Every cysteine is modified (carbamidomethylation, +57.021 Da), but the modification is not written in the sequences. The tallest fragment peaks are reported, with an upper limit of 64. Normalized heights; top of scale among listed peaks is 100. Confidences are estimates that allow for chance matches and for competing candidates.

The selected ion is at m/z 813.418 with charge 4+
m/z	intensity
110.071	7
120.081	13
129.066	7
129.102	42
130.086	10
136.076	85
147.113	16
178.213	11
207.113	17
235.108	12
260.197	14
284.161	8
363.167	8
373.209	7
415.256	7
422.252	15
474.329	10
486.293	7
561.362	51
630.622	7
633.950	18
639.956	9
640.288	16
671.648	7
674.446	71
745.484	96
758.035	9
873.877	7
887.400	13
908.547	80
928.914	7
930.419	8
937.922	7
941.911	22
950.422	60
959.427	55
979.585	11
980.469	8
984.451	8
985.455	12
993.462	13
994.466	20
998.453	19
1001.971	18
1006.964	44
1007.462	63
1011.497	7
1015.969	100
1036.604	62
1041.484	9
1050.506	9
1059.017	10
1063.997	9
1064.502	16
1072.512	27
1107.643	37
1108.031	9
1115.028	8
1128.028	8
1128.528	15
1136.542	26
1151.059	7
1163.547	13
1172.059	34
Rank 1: unidentified
Observed mass: 3249.643 Da

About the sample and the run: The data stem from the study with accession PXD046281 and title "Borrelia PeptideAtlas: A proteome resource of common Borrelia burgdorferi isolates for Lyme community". The biological source of the sample is Borreliella burgdorferi. The sample: run type: fraction series; strain: B31-5A4; extract: total proteome, high pH reversed-phase fractionation; fraction: fraction 9.